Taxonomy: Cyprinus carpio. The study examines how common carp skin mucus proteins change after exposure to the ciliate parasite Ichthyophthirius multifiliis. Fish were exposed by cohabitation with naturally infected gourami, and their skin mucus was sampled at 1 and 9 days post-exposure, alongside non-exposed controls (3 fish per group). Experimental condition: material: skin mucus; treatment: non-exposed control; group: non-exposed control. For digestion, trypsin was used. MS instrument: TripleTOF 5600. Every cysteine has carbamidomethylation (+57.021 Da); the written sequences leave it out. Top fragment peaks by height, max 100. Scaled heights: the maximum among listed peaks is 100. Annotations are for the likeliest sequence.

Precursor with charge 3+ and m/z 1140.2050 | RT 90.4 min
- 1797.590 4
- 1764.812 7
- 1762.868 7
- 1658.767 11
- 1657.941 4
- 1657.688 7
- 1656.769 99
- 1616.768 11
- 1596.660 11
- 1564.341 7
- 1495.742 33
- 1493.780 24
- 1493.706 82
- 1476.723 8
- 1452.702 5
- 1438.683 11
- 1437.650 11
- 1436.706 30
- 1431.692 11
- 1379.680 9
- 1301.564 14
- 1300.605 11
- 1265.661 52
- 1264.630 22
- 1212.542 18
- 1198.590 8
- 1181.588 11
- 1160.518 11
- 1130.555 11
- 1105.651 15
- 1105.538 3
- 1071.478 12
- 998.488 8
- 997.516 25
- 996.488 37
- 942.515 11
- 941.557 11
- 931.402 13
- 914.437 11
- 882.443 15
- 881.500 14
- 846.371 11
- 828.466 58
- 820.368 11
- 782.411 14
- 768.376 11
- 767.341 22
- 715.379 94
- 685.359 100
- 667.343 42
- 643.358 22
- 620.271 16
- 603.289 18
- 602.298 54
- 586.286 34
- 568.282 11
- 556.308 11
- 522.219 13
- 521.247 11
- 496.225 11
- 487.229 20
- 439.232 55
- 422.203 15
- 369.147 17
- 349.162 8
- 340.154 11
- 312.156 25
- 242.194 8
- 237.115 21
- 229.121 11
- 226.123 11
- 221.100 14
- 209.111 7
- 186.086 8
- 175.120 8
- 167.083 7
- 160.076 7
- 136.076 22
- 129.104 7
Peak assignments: 175.120 y1, 439.232 y3, 602.298 y4, 715.379 y5, 828.466 y6, 941.557 y7, 1264.630 y9, 1379.680 y10, 1436.706 y11, 1493.706 y12, 1656.769 y13, 229.121 b2, 586.286 b6, 685.359 b7, 782.411 b8, 996.488 b10, 1762.868 b17, 422.203 y3-NH3, 820.368 y13-NH3²⁺, 568.282 b6-H2O, 667.343 b7-H2O, 312.156 PVD internal, 496.225 YGQF internal, 620.271 PSSYGQ internal, 136.076 imm Y
Peptide call: VEGGDKVPVDPSSYGQFYGGDCYLILYTYR
Certainty: 99%
Mods: only the fixed ones | Formula: C156H224N36O49S | Monoisotopic mass: 3417.5864 Da | Precursor mass error: +2.0 ppm | Bond coverage: 16 of 29 | Residues whose order the peaks leave open: V1-E2, G3-K6, V9-D10, P11-F17, C22-Y23, T28-Y29